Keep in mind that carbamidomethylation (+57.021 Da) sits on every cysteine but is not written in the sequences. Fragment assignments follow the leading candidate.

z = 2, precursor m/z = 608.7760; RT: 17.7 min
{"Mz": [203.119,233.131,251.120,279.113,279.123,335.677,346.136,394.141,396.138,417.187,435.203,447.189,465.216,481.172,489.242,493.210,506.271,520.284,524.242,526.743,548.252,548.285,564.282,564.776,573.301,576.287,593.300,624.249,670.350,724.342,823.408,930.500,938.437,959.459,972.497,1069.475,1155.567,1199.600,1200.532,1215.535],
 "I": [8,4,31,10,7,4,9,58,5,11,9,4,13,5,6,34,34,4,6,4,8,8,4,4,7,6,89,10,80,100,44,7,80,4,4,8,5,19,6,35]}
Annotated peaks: 506.271 y4, 593.300 y5, 724.342 y6, 823.408 y7, 938.437 y8, 1069.475 y9, 279.113 b2, 394.141 b3, 493.210 b4, 624.249 b5, 489.242 y4-NH3, 251.120 a2, 465.216 a4
Matches:
- FMDVMSPYAR - 0.99
Calculated monoisotopic mass: 1215.5417 Da; Explained intensity: 65%; Protein: UvrABC system protein A (Amuc_2176, B2UPV5); Measured neutral mass: 1215.537 Da

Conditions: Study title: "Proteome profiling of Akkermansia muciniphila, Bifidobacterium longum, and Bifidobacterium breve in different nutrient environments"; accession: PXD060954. This sample is of Akkermansia muciniphila ATCC BAA-835 origin. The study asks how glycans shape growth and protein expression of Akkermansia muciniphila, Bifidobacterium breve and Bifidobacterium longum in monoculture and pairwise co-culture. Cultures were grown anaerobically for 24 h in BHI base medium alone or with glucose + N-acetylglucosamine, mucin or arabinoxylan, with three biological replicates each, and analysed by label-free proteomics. The sample: strain: ATCC BAA-835; treatment: monoculture; medium: BHI base medium; material: cell pellet; time: 24 h. enzyme=trypsin. The measurements were made on timsTOF Pro.